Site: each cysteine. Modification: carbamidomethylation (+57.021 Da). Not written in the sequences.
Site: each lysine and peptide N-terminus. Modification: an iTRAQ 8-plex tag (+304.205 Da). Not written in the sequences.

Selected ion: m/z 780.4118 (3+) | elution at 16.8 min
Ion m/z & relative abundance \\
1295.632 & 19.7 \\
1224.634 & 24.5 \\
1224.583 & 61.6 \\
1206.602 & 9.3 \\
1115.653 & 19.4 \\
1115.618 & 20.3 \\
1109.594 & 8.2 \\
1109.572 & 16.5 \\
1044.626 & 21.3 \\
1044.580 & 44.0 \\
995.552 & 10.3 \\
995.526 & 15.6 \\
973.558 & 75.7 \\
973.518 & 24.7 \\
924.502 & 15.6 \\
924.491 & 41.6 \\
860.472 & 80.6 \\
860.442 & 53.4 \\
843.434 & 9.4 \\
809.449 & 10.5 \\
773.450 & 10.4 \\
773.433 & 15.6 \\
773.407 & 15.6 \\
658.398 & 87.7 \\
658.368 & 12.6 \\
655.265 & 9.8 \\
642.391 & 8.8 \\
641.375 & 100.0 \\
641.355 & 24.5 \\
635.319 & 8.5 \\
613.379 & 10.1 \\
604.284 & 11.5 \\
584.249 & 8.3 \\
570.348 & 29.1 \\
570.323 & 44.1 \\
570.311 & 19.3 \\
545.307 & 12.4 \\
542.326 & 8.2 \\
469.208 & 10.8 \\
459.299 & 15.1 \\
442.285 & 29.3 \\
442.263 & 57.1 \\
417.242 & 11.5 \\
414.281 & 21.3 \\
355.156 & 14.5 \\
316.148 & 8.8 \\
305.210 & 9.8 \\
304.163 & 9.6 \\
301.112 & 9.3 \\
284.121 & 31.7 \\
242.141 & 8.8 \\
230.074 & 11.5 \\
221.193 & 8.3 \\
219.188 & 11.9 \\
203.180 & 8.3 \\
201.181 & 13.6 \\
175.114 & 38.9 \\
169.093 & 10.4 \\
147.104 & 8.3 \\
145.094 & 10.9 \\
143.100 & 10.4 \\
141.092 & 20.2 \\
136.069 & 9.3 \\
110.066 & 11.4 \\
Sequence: HQAPADANDAALSDLQLER
Confidence: low
Close rivals: HQAPADANDAAISDLQLER (low)
Interpreted peaks (best match): {"y(2)": 304.16, "a(1)": 414.28, "y(3)": 417.24, "b(1)": 442.26, "int. PADAN": 469.21, "a(2)": 542.33, "y(4)": 545.31, "b(2)": 570.32, "b(9)-17^2+": 604.28, "a(3)": 613.38, "y(5)-17": 641.36, "b(3)": 641.38, "y(5)": 658.40, "y(6)": 773.41, "b(5)": 809.45, "y(7)-17": 843.43, "y(7)": 860.44, "b(6)": 924.49, "y(8)": 973.52, "b(7)": 995.53, "y(9)": 1044.58, "b(8)": 1109.57, "y(10)": 1115.62, "b(9)-18": 1206.60, "b(9)": 1224.58, "b(10)": 1295.63}

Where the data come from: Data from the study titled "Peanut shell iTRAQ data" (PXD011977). The sample material stems from Arachis hypogaea. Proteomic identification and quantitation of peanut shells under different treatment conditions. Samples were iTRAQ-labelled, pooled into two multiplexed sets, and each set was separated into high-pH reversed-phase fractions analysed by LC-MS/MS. Sample details: run type: fraction series; material: shell; extract: high-pH reversed-phase peptide fraction; itraq channels: mixed treatment conditions. The peptides come from proteins digested with trypsin. Note that the instrument was TripleTOF 5600.